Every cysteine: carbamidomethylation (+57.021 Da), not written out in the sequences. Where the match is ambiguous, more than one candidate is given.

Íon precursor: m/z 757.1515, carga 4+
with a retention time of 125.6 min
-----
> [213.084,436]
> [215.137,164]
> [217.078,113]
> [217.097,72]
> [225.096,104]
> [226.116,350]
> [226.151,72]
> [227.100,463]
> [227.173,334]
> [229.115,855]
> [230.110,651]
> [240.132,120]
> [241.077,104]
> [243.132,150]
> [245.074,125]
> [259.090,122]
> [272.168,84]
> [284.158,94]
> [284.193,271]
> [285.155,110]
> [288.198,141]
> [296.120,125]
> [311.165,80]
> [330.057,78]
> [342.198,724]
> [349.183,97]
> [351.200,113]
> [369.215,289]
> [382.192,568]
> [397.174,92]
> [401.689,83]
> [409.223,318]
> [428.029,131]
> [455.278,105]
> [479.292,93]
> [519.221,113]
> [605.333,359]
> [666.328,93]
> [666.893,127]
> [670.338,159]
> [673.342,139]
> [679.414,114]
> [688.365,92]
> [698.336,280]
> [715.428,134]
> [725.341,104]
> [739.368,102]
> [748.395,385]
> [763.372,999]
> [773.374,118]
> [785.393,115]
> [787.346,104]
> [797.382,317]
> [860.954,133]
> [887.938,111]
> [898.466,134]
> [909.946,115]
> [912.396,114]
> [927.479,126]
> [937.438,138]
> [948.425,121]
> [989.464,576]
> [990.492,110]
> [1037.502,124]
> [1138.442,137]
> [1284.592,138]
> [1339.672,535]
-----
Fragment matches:
226.12: int PGA
229.12: b2
230.11: int GTA
342.20: b3
351.20: int PGPV
382.19: y7++
409.22: y3
455.28: b4
666.33: y6
670.34: y13++
763.37: y7
927.48: y18++
989.46: y9
1339.67: y13
Best candidate: DILITQMGTAQSVSLKPGPVPEPGAEPHR (prob. 0.90)
Theoretical neutral mass: 3024.5703 Da
Precursor mass error: +2.2 ppm
Share of listed intensity explained: 43%
Backbone bonds with an ion: 9 of 28
Species: Rattus norvegicus
Observed mass: 3024.577 Da
Stretches of unproven order: D1-I2, T5-Q11, S12-K16, P17-V20, P21-E22, G24-E26, P27-R29

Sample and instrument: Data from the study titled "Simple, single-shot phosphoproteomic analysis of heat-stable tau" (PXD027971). The study covers Macaca mulatta and Rattus norvegicus. Enzyme used for proteolysis: trypsin. Measurements were performed with Q Exactive as the instrument.